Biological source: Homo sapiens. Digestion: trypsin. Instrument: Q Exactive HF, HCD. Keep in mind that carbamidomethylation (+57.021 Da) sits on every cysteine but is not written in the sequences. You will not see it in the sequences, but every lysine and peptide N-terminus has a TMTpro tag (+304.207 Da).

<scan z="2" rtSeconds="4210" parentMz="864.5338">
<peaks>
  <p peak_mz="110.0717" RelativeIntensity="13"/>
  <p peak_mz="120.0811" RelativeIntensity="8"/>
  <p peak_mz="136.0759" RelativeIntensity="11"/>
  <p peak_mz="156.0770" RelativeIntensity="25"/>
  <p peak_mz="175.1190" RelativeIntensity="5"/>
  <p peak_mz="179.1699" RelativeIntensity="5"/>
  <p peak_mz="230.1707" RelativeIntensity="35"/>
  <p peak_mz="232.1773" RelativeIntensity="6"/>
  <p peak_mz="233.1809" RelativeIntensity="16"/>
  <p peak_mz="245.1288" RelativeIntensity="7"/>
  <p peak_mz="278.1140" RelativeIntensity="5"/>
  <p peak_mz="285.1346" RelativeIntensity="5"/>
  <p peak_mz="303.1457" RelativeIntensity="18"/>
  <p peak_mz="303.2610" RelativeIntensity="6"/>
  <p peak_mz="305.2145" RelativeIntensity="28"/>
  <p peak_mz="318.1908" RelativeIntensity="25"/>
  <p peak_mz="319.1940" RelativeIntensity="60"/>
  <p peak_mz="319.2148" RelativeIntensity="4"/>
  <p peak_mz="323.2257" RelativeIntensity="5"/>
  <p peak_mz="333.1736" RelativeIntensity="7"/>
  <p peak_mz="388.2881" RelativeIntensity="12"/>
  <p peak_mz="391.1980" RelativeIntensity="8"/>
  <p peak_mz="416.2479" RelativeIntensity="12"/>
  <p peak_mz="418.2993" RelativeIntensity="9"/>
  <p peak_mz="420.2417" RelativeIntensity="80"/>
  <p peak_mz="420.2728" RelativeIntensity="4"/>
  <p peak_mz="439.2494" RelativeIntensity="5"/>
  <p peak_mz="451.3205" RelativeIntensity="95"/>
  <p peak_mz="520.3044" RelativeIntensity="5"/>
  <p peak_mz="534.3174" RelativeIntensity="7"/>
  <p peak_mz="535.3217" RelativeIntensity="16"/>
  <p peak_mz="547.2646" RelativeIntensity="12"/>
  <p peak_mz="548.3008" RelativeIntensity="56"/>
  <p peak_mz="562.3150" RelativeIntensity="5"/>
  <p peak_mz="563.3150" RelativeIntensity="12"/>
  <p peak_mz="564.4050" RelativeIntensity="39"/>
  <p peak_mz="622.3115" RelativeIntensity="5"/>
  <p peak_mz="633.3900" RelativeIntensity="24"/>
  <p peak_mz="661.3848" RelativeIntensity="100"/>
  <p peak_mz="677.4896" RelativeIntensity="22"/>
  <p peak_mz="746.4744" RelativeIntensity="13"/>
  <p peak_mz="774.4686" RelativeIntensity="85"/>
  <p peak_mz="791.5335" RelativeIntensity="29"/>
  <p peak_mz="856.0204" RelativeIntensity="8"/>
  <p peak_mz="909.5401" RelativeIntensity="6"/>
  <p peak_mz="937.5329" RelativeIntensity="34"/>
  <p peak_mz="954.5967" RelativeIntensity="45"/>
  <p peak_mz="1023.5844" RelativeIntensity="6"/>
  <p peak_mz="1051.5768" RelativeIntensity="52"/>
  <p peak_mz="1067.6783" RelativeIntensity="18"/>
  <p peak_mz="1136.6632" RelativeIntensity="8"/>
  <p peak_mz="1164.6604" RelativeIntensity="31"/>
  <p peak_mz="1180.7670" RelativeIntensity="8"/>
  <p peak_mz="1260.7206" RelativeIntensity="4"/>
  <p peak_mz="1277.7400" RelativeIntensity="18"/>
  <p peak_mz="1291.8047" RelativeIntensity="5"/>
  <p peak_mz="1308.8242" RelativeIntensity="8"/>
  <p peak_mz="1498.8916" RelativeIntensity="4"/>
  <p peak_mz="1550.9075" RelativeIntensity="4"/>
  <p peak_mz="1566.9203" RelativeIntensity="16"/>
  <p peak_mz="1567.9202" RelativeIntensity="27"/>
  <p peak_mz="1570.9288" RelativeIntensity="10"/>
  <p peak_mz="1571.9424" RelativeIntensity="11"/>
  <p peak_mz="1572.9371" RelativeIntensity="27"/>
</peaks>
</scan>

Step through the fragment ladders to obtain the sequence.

For the precursor at m/z 864.5338 in charge state 2+, the neutral mass is 1727.053 Da.

From a start of water plus a proton (19.018), the y ions read from the C-terminal end:
y1 451.3205: +432.3027 = K(+304.21)
y2 564.4050: +113.0845 = L/I
y3 677.4896: +113.0846 = L/I
y4 791.5335: +114.0439 = N
y5 954.5967: +163.0632 = Y
y6 1067.6783: +113.0816 = L/I
y7 1180.7670: +113.0887 = L/I
y8 1308.8242: +128.0572 = Q
Spacing between the final y ion and MH+: 419.24 = D with the terminal +304.21

The b ions, taken from the N-terminus, build up from a proton (1.007):
b1 420.2417: +419.2344 = D with the terminal +304.21
b2 548.3008: +128.0591 = Q
b3 661.3848: +113.0840 = L/I
b4 774.4686: +113.0838 = L/I
b5 937.5329: +163.0643 = Y
b6 1051.5768: +114.0439 = N
b7 1164.6604: +113.0836 = L/I
b8 1277.7400: +113.0796 = L/I
Last b ion to MH+ minus water: 432.31 = K(+304.21)

Answer: the peptide is DQLIYNLLK, with calculated mass 1727.048 Da. The steps do not tell L from I, so the letters chosen there are not shown by the ladders.

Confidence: firm
Assigned peaks: 661.3848 b3; 451.3205 y1; 774.4686 b4; 420.2417 b1; 548.3008 b2; 1051.5768 b6; 954.5967 y5; 564.4050 y2; 937.5329 b5; 1164.6604 b7; 791.5335 y4; 305.2145 intact tag; 633.3900 a3; 677.4896 y3; 1277.7400 b8; 1067.6783 y6; 746.4744 a4; 136.0759 immonium Y; 391.1980 internal IYN; 1136.6632 a7; 1180.7670 y7; 1308.8242 y8; 856.0204 precursor-NH3++; 1023.5844 a6; 909.5401 a5; 278.1140 internal YN; 520.3044 a2; 1291.8047 y8-NH3; 1260.7206 b8-NH3